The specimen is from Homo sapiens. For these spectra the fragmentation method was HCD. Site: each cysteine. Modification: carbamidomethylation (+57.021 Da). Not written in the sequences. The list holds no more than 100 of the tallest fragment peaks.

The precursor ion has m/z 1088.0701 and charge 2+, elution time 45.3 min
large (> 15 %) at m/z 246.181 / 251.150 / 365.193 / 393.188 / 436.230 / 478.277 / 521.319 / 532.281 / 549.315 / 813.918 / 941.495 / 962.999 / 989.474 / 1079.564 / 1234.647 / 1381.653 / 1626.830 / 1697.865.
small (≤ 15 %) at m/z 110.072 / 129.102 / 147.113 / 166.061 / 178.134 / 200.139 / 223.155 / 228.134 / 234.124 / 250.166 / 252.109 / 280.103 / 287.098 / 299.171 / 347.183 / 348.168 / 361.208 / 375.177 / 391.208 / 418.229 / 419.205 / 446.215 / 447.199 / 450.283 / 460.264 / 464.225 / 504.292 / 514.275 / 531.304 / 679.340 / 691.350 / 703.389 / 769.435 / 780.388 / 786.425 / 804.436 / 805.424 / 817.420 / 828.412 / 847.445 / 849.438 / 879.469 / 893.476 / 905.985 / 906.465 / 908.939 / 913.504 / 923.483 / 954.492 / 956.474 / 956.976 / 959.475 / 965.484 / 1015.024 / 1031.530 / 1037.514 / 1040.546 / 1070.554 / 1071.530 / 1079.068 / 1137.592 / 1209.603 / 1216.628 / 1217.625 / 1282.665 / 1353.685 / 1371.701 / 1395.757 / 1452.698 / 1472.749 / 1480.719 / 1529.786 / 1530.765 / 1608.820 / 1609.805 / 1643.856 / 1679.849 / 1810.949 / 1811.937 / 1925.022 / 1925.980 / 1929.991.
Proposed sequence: LHNLAPGTHPPFLTFNGDVK 0.99
Modified residues: none
Mass error: -0.7 ppm
Share of listed intensity explained: 82%
Bonds covered: 19 of 19
Protein: Chloride intracellular channel protein 5 (CLIC5, Q9NZA1)
Species: Homo sapiens
Residues the ladder does not order: none
Matched peaks: 110.07 [immonium H] | 129.10 [y1-H2O] | 147.11 [y1] | 200.14 [internal NL-CO] | 223.16 [a2] | 228.13 [internal NL] | 246.18 [y2] | 251.15 [b2] | 252.11 [internal HN] | 287.10 [internal NGD] | 299.17 [internal NLA] | 347.18 [b3-H2O] | 348.17 [b3-NH3] | 361.21 [y3] | 365.19 [b3] | 393.19 [internal PGTH] | 418.23 [y4] | 436.23 [internal HNLA] | 450.28 [a4] | 460.26 [b4-H2O] | 478.28 [b4] | 521.32 [a5] | 531.30 [b5-H2O] | 549.32 [b5] | 679.34 [y6] | 703.39 [b7] | 780.39 [y7] | 786.43 [b8-H2O] | 804.44 [b8] | 813.92 [y15 2+] | 849.44 [y16 2+] | 893.48 [y8] | 905.99 [y17 2+] | 913.50 [a9] | 923.48 [b9-H2O] | 941.50 [b9] | 954.49 [y18-NH3 2+] | 956.47 [b18-H2O 2+] | 956.98 [b18-NH3 2+] | 963.00 [y18 2+] | 965.48 [b18 2+] | 1015.02 [b19 2+] | 1031.53 [y19 2+] | 1040.55 [y9] | 1079.07 [precursor-H2O 2+] | 1079.56 [precursor-NH3 2+] | 1137.59 [y10] | 1216.63 [y11-H2O] | 1217.63 [y11-NH3] | 1234.65 [y11] | 1282.67 [b12] | 1353.69 [y12-H2O] | 1371.70 [y12] | 1395.76 [b13] | 1472.75 [y13] | 1529.79 [y14] | 1608.82 [y15-H2O] | 1609.81 [y15-NH3] | 1626.83 [y15] | 1643.86 [b15] | 1679.85 [y16-H2O] | 1697.87 [y16] | 1810.95 [y17]